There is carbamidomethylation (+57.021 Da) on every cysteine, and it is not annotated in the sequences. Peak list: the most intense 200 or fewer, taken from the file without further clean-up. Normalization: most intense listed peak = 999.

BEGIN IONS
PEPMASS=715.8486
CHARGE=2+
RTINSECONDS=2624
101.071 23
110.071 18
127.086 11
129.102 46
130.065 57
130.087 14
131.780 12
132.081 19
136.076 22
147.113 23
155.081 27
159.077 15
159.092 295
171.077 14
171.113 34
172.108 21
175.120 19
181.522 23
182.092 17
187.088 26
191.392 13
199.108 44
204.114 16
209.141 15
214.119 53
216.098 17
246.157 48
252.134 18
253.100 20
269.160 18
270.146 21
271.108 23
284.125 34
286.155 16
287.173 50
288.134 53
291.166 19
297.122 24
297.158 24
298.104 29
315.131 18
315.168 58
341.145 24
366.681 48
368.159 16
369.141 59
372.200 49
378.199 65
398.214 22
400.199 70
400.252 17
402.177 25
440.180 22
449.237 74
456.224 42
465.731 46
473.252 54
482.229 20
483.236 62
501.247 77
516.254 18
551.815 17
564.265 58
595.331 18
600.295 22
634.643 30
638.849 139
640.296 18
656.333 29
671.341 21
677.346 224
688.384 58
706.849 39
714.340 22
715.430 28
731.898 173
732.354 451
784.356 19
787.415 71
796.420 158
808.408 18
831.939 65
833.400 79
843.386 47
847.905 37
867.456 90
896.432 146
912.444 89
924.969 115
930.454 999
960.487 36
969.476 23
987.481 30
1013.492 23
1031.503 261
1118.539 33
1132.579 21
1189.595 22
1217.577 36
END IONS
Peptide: GGVWTPTPADASGSK
Conf.: secure
Modified residues: none
Formula: C62H95N17O22
Theoretical neutral mass: 1429.6838 Da
Mass error: -0.8 ppm
Intensity explained: 55%
Backbone bonds with an ion: 10 of 14
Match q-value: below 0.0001
Protein match: G-patch domain-containing protein (TGME49_233080, A0A125YSI1)
Location: 64-78
Order taken from the database: G1-V3, P8-A9, G13-S14
What each peak is: 129.102 y1-H2O | 130.087 y1-NH3 | 147.113 y1 | 159.077 internal AS | 159.092 immonium W | 171.113 internal TP-CO | 199.108 internal TP | 214.119 b3 | 216.098 internal ASG | 252.134 internal TPA-H2O | 270.146 internal TPA | 284.125 internal PAD | 286.155 internal VW | 288.134 internal WT | 291.166 y3 | 366.681 y8^2 | 378.199 y4 | 400.199 b4 | 449.237 y5 | 465.731 y10^2 | 473.252 a5 | 482.229 internal PTPAD | 483.236 b5-H2O | 501.247 b5 | 516.254 y11^2 | 564.265 y6 | 600.295 y12-H2O^2 | 706.849 parent-H2O^2 | 732.354 y8 | 833.400 y9 | 912.444 y10-H2O | 930.454 y10 | 1013.492 y11-H2O | 1031.503 y11 | 1217.577 y12

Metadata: Species: Toxoplasma gondii ME49. The sample: strain: ME49; extract: in-gel tryptic digest. Proteolysis was carried out with trypsin. For these measurements the instrument was Orbitrap Eclipse.